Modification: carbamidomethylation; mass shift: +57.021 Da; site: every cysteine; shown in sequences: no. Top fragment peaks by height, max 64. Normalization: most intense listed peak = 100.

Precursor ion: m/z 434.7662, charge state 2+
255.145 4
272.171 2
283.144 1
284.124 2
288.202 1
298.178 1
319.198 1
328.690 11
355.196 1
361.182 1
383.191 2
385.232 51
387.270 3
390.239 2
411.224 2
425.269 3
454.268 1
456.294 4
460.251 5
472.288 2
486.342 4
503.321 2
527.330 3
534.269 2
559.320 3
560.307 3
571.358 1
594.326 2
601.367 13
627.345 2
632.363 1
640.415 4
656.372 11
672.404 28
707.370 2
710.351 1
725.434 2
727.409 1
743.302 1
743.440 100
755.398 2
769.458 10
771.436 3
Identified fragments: [(284.12, "PAD internal"), (288.20, "y2"), (355.20, "a4"), (383.19, "b4"), (385.23, "y7(2+)"), (387.27, "y3"), (486.34, "y4"), (601.37, "y5"), (672.40, "y6"), (769.46, "y7")]
Top candidate: VPADVVLR (99%)
Modifications: none; Formula: C39H69N11O11; Theoretical neutral mass: 867.5178 Da; Mass error: +0.1 ppm; Bond coverage: 6 of 7; Measured neutral mass: 867.518 Da; Residues the ladder does not order: L7-R8

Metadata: This sample is of Myxococcus xanthus DK 1622 origin. The peptides result from digestion with trypsin. Instrument and fragmentation method: Orbitrap Exploris 480, HCD.